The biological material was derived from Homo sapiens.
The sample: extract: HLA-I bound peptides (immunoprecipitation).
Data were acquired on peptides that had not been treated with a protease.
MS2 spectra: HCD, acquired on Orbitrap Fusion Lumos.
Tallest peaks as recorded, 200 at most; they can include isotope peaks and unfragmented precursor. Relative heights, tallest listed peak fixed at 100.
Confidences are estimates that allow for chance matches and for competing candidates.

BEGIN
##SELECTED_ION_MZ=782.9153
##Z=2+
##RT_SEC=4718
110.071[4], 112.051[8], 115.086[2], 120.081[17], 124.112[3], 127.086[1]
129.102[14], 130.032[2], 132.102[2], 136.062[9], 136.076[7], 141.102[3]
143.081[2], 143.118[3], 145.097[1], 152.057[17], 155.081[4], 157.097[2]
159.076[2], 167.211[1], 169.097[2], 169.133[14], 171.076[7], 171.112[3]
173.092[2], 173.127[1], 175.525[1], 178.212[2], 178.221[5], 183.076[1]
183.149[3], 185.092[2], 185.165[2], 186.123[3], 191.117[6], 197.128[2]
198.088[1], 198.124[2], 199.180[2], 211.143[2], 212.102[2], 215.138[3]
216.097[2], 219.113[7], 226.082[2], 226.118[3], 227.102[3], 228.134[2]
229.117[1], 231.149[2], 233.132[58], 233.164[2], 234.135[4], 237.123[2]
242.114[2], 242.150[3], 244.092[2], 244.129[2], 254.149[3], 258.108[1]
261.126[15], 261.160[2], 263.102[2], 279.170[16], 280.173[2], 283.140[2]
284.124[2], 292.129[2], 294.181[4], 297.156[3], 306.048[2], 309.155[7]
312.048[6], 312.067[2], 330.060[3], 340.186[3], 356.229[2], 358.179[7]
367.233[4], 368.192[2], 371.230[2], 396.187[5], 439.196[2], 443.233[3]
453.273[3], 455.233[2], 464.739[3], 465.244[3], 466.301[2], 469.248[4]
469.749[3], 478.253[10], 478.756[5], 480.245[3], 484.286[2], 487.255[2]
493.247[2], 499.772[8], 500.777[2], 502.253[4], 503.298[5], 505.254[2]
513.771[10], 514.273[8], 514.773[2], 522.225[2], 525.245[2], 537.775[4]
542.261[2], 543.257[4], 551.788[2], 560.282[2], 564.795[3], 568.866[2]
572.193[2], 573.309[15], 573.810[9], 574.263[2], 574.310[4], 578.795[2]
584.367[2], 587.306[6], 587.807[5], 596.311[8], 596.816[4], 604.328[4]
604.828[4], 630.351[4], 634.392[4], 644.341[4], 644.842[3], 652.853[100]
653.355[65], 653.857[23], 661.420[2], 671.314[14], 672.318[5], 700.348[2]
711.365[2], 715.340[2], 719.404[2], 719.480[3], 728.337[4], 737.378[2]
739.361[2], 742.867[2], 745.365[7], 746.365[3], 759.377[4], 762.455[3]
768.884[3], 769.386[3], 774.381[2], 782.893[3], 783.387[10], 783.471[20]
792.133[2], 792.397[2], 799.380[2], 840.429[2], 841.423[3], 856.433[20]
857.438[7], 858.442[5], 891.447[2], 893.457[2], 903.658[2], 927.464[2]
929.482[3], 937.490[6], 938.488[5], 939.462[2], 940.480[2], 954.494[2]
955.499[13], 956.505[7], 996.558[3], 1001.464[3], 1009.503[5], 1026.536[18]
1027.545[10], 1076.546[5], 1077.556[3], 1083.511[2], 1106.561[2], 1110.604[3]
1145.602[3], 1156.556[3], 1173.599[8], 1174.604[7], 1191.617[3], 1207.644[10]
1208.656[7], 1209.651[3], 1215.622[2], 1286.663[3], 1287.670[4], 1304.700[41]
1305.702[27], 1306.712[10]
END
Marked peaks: 120.081 (Imm-F); 132.102 (y1); 143.118 (int VA-CO); 171.112 (int VA); 183.149 (int LP-CO); 186.123 (int GK); 191.117 (int AF-CO); 197.128 (b2-CH4SO); 211.143 (int LP); 212.102 (int PN); 219.113 (int AF); 233.132 (a2); 234.135 (a2 iso1); 261.126 (b2); 261.160 (y2-H2O); 279.170 (y2); 280.173 (y2 iso1); 294.181 (b3-CH4SO); 309.155 (int PPN); 356.229 (int GKVA); 358.179 (b3); 396.187 (int PPNS); 455.233 (b4); 543.257 (int PPNSF); 574.263 (int PNSFQ); 604.328 (y11²⁺); 604.828 (y11²⁺ iso1); 634.392 (y6); 644.341 (y12-NH3²⁺); 644.842 (y12-NH3²⁺ iso1); 652.853 (y12²⁺); 653.355 (y12²⁺ iso1); 653.857 (y12²⁺ iso2); 671.314 (int PPNSFQ); 672.318 (int PPNSFQ iso1); 762.455 (y7); 996.558 (y9); 1110.604 (y10); 1207.644 (y11); 1208.656 (y11 iso1); 1209.651 (y11 iso2); 1215.622 (b11); 1286.663 (b12); 1287.670 (y12-NH3); 1304.700 (y12); 1305.702 (y12 iso1); 1306.712 (y12 iso2)
Interpretation: M(ox)LPPNSFQGKVAFI (confidence 99%)
Elemental formula: C73H113N17O19S | Calculated mass: 1563.8119 Da | Error: +2.6 ppm | Share of listed intensity explained: 46% | Bonds covered: 9 of 13 | Source protein: 2,4-dienoyl-CoA reductase [(3E)-enoyl-CoA-producing], mitochondrial (DECR1, Q16698) | Residues: 51-64 | Measured neutral mass: 1563.816 Da